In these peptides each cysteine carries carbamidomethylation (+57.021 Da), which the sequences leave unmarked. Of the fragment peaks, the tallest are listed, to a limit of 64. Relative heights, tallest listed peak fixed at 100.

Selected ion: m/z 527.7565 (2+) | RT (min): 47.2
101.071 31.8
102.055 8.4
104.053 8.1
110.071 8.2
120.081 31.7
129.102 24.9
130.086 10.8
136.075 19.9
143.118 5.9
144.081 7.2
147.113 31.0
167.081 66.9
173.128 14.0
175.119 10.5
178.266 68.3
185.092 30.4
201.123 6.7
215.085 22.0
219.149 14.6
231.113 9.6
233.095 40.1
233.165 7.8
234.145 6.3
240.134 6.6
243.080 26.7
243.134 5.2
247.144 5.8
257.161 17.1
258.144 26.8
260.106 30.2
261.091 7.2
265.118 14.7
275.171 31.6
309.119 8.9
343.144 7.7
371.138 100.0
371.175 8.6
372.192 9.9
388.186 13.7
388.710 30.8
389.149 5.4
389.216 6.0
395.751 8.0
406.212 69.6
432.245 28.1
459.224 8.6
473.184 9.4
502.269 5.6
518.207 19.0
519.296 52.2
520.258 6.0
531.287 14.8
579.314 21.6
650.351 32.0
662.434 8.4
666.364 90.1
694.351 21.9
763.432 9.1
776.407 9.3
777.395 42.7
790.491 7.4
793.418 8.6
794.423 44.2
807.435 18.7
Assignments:
* 101.071 = imm(Q)
* 102.055 = a1
* 104.053 = imm(M)
* 120.081 = imm(F)
* 129.102 = y1-H2O
* 130.086 = y1-NH3
* 147.113 = y1
* 233.095 = a2
* 243.080 = b2-H2O
* 257.161 = y2-H2O
* 258.144 = y2-NH3
* 260.106 = int MQ
* 261.091 = b2
* 275.171 = y2
* 371.138 = b3-H2O
* 389.149 = b3
* 389.216 = int QFL
* 406.212 = y3
* 502.269 = y4-NH3
* 518.207 = b4-H2O
* 519.296 = y4
* 520.258 = int MQFL
* 666.364 = y5
* 777.395 = y6-NH3
* 794.423 = y6
Rank 1: EMQFLMQK
Probability: 99%
Calculated mass: 1053.4987 Da; Cleavages seen: 6 of 7; Protein match: Microtubule associated protein 1A (MAP1A, A0A096NSP2); Residues: 211-218; Precursor neutral mass: 1053.498 Da

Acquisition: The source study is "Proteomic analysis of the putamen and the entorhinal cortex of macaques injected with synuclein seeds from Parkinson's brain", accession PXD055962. Protein digestion was performed with trypsin. MS2 spectra: HCD, acquired on Orbitrap Fusion Lumos.